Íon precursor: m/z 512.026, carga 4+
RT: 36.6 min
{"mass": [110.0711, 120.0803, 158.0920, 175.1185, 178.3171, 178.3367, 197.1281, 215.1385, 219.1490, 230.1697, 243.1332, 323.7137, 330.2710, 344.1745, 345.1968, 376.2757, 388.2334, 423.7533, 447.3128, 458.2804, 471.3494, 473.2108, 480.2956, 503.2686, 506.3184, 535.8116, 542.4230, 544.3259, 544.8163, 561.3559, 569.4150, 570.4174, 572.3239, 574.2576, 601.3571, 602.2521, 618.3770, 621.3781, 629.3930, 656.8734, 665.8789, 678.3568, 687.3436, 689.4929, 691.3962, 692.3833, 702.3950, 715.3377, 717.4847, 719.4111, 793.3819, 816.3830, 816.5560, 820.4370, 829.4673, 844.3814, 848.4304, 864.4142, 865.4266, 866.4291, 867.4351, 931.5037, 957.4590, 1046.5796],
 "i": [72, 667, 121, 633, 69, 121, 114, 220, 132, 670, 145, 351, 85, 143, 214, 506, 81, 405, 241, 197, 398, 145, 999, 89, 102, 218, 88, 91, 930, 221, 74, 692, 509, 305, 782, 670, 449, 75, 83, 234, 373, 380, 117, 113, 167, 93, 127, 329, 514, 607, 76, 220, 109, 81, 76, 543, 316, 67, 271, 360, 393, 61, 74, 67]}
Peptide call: SNRDELELELAENRK[+229.1629], 99%
Molecular formula: C82[13C]4H146N25[15N]O31; Calculated mass: 2044.0752 Da; Intensity explained: 45%; Backbone bonds with an ion: 10 of 14; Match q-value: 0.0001; Protein's organism: Homo sapiens; Measured neutral mass: 2044.075 Da; Order not shown by the fragments: S1-D4, N13-R14
Peak annotations: 230.17: whole tag | 323.71: y3++ | 376.28: y1+ | 388.23: y4++ | 423.75: y5++ | 473.21: b4+ | 480.30: y6++ | 535.81: y7-H2O++ | 544.82: y7++ | 574.26: a5+ | 601.36: y8++ | 602.25: b5+ | 629.39: y3-NH3+ | 656.87: y9-H2O++ | 665.88: y9++ | 687.34: a6+ | 715.34: b6+ | 816.38: a7+ | 829.47: y5-NH3+ | 844.38: b7+ | 957.46: b8+

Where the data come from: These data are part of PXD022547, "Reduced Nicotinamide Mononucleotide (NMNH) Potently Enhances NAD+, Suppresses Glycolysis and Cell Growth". Taxonomy: Homo sapiens. The sample: material: cultured cells. Protease for the digest: trypsin. The measurements used Orbitrap Fusion Lumos as the mass spectrometer and HCD for fragmentation.